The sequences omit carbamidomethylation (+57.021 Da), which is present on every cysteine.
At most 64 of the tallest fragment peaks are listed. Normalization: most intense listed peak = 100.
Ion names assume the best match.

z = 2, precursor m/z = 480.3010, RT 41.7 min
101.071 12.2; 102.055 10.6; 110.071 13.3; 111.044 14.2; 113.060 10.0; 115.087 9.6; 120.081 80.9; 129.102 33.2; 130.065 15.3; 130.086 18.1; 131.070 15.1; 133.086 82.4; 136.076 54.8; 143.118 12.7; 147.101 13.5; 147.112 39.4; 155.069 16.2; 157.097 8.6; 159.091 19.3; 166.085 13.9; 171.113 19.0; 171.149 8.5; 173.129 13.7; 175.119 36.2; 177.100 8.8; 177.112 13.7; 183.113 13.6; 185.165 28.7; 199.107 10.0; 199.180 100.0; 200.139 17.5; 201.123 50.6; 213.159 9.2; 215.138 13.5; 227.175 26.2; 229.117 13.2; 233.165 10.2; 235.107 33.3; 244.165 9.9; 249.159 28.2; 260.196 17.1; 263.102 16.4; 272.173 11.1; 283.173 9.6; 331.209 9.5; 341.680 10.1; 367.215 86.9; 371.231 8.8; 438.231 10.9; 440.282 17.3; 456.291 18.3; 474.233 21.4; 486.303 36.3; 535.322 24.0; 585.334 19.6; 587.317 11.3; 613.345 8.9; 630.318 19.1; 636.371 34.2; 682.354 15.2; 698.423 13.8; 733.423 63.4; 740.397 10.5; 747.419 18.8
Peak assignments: 147.112 y1; 260.196 y2; 535.322 y4; 636.371 y5; 733.423 y6; 367.215 y6++; 227.175 b2; 129.102 y1-H2O; 130.086 y1-NH3; 371.231 y3-NH3; 199.180 a2; 474.233 internal PTFQ; 587.317 internal PTFQL; 101.071 immonium Q; 120.081 immonium F
Candidate: LLPTFQLK (0.98)
Mods: none
Formula: C47H78N10O11
Calculated mass: 958.5852 Da
Intensity explained: 39%
Bond coverage: 5 of 7
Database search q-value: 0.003
Measured neutral mass: 958.587 Da
Stretches of unproven order: F5-Q6

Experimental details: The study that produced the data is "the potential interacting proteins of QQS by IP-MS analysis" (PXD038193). Sample species: Arabidopsis thaliana. Sample conditions: material: anthers; time: flower stage 12-15; genotype: QQS overexpression (35S:QQS-GFP); extract: anti-GFP immunoprecipitation. The sample was digested using trypsin. Instrument: LTQ (fragmentation by HCD).